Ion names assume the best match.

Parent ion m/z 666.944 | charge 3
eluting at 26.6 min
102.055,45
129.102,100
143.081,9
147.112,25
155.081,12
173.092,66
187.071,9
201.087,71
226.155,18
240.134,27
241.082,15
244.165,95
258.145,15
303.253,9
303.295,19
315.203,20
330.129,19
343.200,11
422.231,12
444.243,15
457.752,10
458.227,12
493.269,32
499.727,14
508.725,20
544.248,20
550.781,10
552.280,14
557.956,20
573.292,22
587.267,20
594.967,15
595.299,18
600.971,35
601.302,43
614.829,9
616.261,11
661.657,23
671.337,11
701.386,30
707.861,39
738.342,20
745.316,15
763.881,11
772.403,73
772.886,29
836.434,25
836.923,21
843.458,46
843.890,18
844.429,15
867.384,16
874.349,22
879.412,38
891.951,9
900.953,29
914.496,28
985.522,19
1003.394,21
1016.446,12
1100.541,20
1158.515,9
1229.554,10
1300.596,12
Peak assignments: y1 +K at 147.112, y4 +NYQ at 552.280, y6 +GE at 738.342, y7 +E at 867.384, b5 at 616.261, b6 +E at 745.316, b7 +E at 874.349, b8 +E at 1003.394, y1-H2O at 129.102, y2-NH3 at 258.145, imm(E) at 102.055
ID: SQREDEEEEEGENYQK (high, 90%)
Formula: C79H119N23O38
Backbone bonds with an ion: 8 of 15
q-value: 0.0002
Protein's organism: Homo sapiens
Measured neutral mass: 1997.810 Da
Residues whose order the peaks leave open: S1-D5, G11-E12, N13-Q15

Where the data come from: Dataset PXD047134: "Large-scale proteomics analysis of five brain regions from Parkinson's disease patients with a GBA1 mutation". Sample species: Homo sapiens. Recorded for this sample: material: brain tissue; clinical group: idiopathic Parkinson's disease. Digestion: trypsin. Spectra from Q Exactive HF, fragmentation method HCD.